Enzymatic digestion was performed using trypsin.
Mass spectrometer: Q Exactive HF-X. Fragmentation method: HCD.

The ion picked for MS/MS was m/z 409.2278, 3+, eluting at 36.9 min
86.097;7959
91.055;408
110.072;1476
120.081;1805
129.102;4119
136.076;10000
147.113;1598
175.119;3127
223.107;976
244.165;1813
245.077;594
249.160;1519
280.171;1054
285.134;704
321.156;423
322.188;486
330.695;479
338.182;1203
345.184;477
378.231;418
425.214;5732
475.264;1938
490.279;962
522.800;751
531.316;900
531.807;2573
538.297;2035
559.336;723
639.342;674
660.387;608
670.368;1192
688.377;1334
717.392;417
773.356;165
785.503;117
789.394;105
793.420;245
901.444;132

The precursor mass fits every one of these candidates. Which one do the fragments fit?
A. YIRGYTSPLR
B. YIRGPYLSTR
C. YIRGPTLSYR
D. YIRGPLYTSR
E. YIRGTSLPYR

(C)
Count of matched b and y ions: 5 for A, 6 for B, 10 for C, 6 for D and 6 for E.

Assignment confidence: 0.99
Ions assigned: 175.119 -> y1 | 338.182 -> y2 | 425.214 -> y3 | 538.297 -> y4 | 639.342 -> y5 | 793.420 -> y7 | 475.264 -> y8 2+ | 531.807 -> y9 2+ | 490.279 -> b4 | 688.377 -> b6 | 321.156 -> y2-NH3 | 522.800 -> y9-H2O 2+ | 670.368 -> b6-H2O | 249.160 -> a2 | 660.387 -> a6 | 86.097 -> immonium L/I | 136.076 -> immonium Y